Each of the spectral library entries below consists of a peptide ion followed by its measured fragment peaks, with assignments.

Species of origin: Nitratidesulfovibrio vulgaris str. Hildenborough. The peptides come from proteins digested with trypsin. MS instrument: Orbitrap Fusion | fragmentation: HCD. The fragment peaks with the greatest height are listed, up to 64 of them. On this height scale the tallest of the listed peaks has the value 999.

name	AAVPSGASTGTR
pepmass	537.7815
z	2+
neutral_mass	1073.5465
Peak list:
115.0869 25 <a(2)+>
143.0822 106 <b(2)+>
149.0455 73
157.0979 51 <internal PS-CO>
167.0562 81
169.1342 13 <internal VP-CO>
173.4771 84
175.1200 25 <y(1)+>
185.0930 87 <internal PS>
197.1293 88 <internal VP>
221.0853 23
223.0641 23
239.0959 36
242.1149 25 <internal PSG>
242.1514 62 <b(3)+>
281.0520 76
283.0497 29
285.1560 11
299.0630 299
299.0821 11
301.0600 140
313.1519 29 <internal PSGA>
333.1897 24 <y(3)+>
344.9777 26
345.9786 28
359.0305 33
361.0276 33
408.2066 27 <y(9)-H2O++>
415.0385 50
416.0389 117
417.0366 91
417.1781 13
417.2111 645 <y(9)++>
434.2372 33 <y(4)+>
444.2051 11
466.7456 30 <y(10)++>
504.1107 36
521.2709 92 <y(5)+>
592.3088 52 <y(6)+>
649.3290 255 <y(7)+>
718.3508 13 <y(8)-H2O+>
736.3629 433 <y(8)+>
746.3469 52
815.4069 44 <y(9)-H2O+>
816.3945 23 <y(9)-NH3+>
833.4152 999 <y(9)+>
932.4808 11 <y(10)+>
END
Probability correct: 99%